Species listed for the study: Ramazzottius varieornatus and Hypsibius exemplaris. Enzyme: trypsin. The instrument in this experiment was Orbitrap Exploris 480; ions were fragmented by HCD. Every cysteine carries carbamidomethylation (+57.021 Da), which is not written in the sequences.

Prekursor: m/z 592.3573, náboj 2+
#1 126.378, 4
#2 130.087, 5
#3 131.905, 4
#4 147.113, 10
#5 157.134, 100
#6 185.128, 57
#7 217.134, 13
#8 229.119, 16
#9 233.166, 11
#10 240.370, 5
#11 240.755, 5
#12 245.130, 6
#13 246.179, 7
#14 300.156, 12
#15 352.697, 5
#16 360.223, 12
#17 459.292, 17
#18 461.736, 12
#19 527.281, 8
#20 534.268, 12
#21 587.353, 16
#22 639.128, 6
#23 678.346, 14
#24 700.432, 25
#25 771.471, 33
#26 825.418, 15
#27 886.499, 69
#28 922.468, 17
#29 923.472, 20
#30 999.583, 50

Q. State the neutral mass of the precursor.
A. 1182.700 Da, from (m/z − 1.00728) × 2.

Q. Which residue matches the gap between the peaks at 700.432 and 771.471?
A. A difference of 71.039 is observed; it matches alanine (A), residue mass 71.037.

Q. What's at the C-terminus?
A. Lysine [K].

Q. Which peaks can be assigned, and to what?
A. y1 147.11, y2 246.18, y3 360.22, y4 459.29, y5 587.35, y6 700.43, y7 771.47, y8 886.50, y9 999.58, b2 185.13, y1-NH3 130.09, a2 157.13, int ID 229.12, int IDA 300.16

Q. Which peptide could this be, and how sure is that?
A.
1) AIIDALQVNVK (confidence 99%)

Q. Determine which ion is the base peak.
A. m/z 157.134 corresponds to a2, i.e. the first 2 residues (AI), charge 1+, minus CO.